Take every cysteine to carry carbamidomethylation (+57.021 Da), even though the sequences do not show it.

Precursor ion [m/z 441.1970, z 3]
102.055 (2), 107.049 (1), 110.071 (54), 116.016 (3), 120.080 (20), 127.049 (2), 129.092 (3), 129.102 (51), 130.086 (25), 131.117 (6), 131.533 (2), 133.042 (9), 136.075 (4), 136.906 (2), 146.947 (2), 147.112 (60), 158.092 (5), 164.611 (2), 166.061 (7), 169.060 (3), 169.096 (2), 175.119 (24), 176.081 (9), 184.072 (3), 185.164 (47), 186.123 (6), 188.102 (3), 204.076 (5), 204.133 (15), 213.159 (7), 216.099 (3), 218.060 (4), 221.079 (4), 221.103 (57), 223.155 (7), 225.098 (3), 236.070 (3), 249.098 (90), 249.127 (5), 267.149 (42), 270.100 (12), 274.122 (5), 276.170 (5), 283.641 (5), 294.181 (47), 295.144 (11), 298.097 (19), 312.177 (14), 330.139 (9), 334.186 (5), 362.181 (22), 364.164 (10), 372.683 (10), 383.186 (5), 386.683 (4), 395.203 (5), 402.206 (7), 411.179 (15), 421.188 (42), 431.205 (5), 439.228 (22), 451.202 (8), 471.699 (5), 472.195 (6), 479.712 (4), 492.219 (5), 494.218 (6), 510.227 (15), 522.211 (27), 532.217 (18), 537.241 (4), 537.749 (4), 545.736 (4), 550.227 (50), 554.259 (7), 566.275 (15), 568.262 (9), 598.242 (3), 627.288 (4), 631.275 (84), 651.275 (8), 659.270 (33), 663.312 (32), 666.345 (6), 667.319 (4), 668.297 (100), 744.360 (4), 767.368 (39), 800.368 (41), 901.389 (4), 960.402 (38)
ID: [Gln->pyro-Glu]-QHICHIEGCGK
Posterior probability: 0.99
PTMs: cyclisation to pyroglutamate on the N-terminus
Formula: C54H84N18O17S2
Calculated monoisotopic mass: 1320.5703 Da
Precursor neutral mass: 1320.569 Da
Residues whose order the peaks leave open: Q1-H2
Interpreted peaks: {"249.098": "b2+", "631.275": "a5+", "147.112": "y1+", "221.103": "a2+", "110.071": "immonium H", "129.102": "y1-H2O+", "550.227": "y5+", "421.188": "y4+", "800.368": "y7+", "960.402": "y8+", "659.270": "b5+", "663.312": "y6+", "522.211": "b4+", "130.086": "y1-NH3+", "362.181": "b3+", "298.097": "internal CH", "532.217": "y5-H2O+", "411.179": "internal HIC", "204.133": "y2+", "270.100": "internal CH-CO", "364.164": "y3+", "330.139": "b5++", "133.042": "immonium C(cam)", "451.202": "b7++", "472.195": "y8-NH3++", "186.123": "y2-H2O+", "494.218": "a4+", "334.186": "a3+", "274.122": "internal IC", "471.699": "y8-H2O++", "901.389": "b7+", "386.683": "b6++", "218.060": "internal GC", "537.241": "y9++", "479.712": "b8++", "102.055": "immonium E"}

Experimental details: Cell line proteomes, likely fractionated for deep coverage and in part stable isotope labelled; LC-MS/MS on Orbitrap Fusion Lumos; reprocessed with MaxQuant. The protease used was trypsin. The mass spectrometer was Orbitrap Fusion Lumos.